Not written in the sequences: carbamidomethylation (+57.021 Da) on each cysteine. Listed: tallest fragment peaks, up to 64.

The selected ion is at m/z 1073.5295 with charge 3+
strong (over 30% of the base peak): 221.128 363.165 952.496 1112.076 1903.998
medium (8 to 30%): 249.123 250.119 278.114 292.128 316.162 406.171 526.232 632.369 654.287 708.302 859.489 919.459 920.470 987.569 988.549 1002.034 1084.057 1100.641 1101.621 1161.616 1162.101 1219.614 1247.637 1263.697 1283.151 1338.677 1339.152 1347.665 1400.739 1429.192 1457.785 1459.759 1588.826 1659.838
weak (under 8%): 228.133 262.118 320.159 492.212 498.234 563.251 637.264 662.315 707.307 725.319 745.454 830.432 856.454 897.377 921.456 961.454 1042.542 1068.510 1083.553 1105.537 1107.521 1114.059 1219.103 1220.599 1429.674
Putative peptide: TFNYQAGDVGYVPFAMGHYIQNIGSTVLR [0.99]
Modified residues: none; Theoretical neutral mass: 3217.5655 Da; Precursor mass error: +0.4 ppm; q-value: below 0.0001; Neutral mass: 3217.567 Da; Order taken from the database: T1-F2, P13-F14, G24-R29
Fragment matches:
632.369  y6
745.454  y7 +I
859.489  y8 +N
987.569  y9 +Q
1100.641  y10 +I
1263.697  y11 +Y
1400.739  y12 +H
1457.785  y13 +G
1588.826  y14 +M
1659.838  y15 +A
830.432  y15^2
1903.998  y17 +PF
952.496  y17^2
1002.034  y18^2 +V
1083.553  y19^2 +Y
1112.076  y20^2 +G
1161.616  y21^2 +V
1219.103  y22^2 +D
1247.637  y23^2 +G
1283.151  y24^2 +A
249.123  b2 +TF
363.165  b3 +N
526.232  b4 +Y
654.287  b5 +Q
725.319  b6 +A
897.377  b8 +GD
1338.677  y25-NH3^2
637.264  b5-NH3
707.307  b6-H2O
708.302  b6-NH3
1107.521  b20-H2O^2
221.128  a2
498.234  a4
228.133  int(NI)
250.119  int(NY-CO)
262.118  int(FN)
278.114  int(NY)
292.128  int(YQ)
320.159  int(VGY)
406.171  int(NYQ)
1084.057  y19^2 iso1
1219.614  y22^2 iso1

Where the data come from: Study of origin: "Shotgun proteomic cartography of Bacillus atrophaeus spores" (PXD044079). Organism: Bacillus atrophaeus ATCC 9372. Protease: trypsin. Run on Q Exactive HF.